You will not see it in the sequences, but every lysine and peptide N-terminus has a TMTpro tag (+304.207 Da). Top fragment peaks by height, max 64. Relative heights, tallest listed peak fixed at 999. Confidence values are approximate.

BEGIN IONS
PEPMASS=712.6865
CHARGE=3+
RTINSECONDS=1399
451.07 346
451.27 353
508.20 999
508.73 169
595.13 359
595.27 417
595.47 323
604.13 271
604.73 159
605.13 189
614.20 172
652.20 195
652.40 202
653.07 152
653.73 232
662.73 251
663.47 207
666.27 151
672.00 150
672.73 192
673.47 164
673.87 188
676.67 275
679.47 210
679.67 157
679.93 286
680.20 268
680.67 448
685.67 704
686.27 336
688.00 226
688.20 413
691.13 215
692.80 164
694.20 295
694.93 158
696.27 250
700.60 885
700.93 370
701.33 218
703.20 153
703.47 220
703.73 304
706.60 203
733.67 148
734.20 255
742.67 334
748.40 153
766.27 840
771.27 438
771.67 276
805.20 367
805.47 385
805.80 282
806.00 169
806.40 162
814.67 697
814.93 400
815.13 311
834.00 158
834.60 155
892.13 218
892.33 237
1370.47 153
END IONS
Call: GGGEEASGSGGGYGGGSGK - confident, 99%
PTMs: only the fixed ones | Elemental formula: C75[13C]14H140N22[15N]4O34 | Precursor mass error: +0.0 ppm | Share of listed intensity explained: 40% | Bonds covered: 9 of 18 | Observed mass: 2135.038 Da | Residues whose order the peaks leave open: G1-E5, G8-G12
Peak labels:
451.27  y1
508.20  y2
595.27  y3
604.13  b12^2+
652.40  y4
666.27  y13^2+
676.67  b13-H2O^2+
685.67  b13^2+
706.60  precursor-H2O^3+
733.67  b15-H2O^2+
734.20  b5
742.67  b15^2+
748.40  y6-H2O
766.27  y6 or y15^2+
771.27  b16^2+
805.47  b6
805.80  b17-H2O^2+
814.67  b17^2+
892.33  b7
1370.47  b13

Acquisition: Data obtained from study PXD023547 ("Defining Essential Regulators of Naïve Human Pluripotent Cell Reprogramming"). The analysed material came from Homo sapiens. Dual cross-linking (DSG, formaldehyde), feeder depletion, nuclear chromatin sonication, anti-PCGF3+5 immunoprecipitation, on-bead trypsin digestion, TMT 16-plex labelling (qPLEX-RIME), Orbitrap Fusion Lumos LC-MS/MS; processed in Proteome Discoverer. Conditions of this sample: material: pluripotent stem cell chromatin; extract: anti-PCGF3+5 chromatin immunoprecipitation (RIME). Digested with trypsin. Mass spectrometer: Orbitrap Fusion Lumos. Fragmentation method: CID. Fragment masses are of low resolution, good to about 0.5 m/z.